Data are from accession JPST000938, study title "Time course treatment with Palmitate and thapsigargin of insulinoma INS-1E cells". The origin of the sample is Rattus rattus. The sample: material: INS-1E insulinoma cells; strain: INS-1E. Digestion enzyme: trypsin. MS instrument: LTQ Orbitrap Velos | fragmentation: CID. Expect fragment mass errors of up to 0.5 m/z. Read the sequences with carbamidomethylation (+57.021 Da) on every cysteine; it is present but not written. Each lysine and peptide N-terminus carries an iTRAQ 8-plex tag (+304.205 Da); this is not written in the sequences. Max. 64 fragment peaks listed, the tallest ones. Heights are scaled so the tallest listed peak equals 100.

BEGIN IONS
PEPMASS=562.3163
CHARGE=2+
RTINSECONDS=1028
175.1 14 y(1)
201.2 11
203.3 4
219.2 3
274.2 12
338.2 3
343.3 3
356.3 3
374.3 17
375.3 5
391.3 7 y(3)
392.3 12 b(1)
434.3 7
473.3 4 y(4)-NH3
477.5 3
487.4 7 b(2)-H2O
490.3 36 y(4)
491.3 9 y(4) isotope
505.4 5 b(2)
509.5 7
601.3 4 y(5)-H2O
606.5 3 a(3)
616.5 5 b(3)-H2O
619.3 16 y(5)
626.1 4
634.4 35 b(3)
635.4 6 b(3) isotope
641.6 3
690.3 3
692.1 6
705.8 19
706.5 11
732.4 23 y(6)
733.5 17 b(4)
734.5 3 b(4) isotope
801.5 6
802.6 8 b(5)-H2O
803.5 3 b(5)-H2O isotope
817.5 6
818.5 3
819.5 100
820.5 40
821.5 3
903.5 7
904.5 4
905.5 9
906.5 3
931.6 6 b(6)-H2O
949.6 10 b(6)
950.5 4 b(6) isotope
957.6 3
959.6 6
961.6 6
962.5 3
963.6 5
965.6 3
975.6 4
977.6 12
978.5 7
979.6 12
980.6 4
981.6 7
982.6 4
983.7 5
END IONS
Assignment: SLEVSER (confident)
Mods: only the fixed ones; Chemical formula: C40[13C]7H82N13[15N]O17; Theoretical neutral mass: 1122.6188 Da; Mass error: -0.6 ppm; Precursor neutral mass: 1122.618 Da; Stretches of unproven order: S5-E6